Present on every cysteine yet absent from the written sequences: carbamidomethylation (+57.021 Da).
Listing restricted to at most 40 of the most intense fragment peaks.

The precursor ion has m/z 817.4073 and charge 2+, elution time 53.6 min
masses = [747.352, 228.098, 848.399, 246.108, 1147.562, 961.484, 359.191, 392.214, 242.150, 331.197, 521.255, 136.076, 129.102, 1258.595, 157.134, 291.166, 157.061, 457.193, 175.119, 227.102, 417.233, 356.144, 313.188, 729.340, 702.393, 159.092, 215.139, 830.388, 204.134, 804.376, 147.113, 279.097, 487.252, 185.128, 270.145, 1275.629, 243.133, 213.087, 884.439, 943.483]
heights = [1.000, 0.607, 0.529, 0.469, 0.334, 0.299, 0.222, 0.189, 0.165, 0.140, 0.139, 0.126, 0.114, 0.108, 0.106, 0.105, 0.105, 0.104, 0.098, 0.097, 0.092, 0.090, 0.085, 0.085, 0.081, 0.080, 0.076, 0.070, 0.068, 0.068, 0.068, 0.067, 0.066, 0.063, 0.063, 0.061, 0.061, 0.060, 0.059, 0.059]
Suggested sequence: SSALQWLTPEQ[Deamidated]TSGK - secure, 99%
Modified residues: deamidation on Q11; Calculated monoisotopic mass: 1632.7995 Da; Explained intensity: 87%; Organism: Homo sapiens; Precursor neutral mass: 1632.800 Da
Ion assignments: 747.352 -> y7 | 228.098 -> b3-H2O | 848.399 -> y8 | 246.108 -> b3 | 1147.562 -> y10 | 961.484 -> y9 | 359.191 -> b4 | 392.214 -> y4 | 242.150 -> int LQ | 331.197 -> a4 | 521.255 -> y5 | 129.102 -> y1-H2O | 1258.595 -> y11-NH3 | 157.134 -> int AL-CO | 291.166 -> y3 | 157.061 -> b2-H2O | 457.193 -> int TPEQ[Deamidated] | 227.102 -> int PE | 356.144 -> int PEQ[Deamidated] | 313.188 -> int ALQ | 729.340 -> y7-H2O | 159.092 -> imm. W | 215.139 -> int LT | 830.388 -> y8-H2O | 204.134 -> y2 | 147.113 -> y1 | 487.252 -> b5 | 185.128 -> int AL | 1275.629 -> y11

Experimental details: The sample derives from Homo sapiens. Experimental condition: clinical group: histologically normal; time: adult; material: monocytes; extract: basic reversed-phase peptide fractionation; method: basic reversed-phase fractionation, LTQ Orbitrap Elite; fraction: 15. The enzyme used for digestion was trypsin. The technique used to fragment the peptides was HCD.